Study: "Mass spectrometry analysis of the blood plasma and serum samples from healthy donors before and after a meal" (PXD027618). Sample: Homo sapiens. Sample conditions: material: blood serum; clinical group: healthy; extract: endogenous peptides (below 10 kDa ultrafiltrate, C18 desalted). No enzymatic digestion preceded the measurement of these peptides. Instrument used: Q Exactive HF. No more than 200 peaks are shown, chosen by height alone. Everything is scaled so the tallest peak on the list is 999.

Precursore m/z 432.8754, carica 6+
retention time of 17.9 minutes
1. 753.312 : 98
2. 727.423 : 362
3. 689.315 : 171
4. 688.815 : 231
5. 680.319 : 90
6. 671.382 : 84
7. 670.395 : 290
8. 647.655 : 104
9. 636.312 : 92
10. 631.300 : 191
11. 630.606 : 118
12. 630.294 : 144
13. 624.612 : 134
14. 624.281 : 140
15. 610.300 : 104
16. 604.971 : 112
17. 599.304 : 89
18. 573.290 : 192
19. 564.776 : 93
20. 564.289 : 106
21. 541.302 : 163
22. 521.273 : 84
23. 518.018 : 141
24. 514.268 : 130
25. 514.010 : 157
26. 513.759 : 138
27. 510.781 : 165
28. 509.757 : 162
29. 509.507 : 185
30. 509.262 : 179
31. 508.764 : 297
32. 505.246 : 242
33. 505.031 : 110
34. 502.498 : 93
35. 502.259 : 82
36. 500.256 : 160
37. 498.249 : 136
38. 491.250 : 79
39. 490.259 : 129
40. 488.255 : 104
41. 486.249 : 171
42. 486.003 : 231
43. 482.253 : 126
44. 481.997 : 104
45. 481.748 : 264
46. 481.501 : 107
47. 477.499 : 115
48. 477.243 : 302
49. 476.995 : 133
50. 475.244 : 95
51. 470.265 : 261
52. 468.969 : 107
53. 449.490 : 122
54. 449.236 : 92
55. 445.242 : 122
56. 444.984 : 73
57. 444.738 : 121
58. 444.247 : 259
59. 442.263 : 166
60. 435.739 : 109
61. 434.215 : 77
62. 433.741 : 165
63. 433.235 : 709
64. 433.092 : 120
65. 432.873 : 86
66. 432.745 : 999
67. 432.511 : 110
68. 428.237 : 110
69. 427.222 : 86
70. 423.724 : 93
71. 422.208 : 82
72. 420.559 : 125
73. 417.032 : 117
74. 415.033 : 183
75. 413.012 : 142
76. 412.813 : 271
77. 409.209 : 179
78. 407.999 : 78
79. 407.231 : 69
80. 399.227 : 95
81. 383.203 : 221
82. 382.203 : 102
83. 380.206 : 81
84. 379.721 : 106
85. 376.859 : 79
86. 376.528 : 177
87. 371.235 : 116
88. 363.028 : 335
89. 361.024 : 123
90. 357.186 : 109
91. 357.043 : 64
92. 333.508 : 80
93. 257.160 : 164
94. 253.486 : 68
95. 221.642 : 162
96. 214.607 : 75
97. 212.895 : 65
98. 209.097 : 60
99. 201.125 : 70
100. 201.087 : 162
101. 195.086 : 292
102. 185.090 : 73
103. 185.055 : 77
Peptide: AERIAYQRNDDDEEEAARERR (prob. 90%)
Calculated monoisotopic mass: 2591.2073 Da
Error: +0.6 ppm
Matched intensity: 17%
Cleavages seen: 9 of 20
Source protein: Caldesmon (CALD1, Q05682)
Location: 22-42
Order taken from the database: A1-E2, Q7-D12, A16-R21
Marked peaks: b2 = 201.087; y6+++ = 253.486; b3 = 357.186; y6++ = 379.721; precursor^6 = 432.873; y7-NH3++ = 435.739; y7++ = 444.247; b4 = 470.265; b8-NH3++ = 486.249; y8-NH3++ = 500.256; y8++ = 508.764; y8++ isotope = 509.262; b5 = 541.302; y9-H2O++ = 564.289; y9-NH3++ = 564.776; y9++ = 573.290; y15+++ = 630.294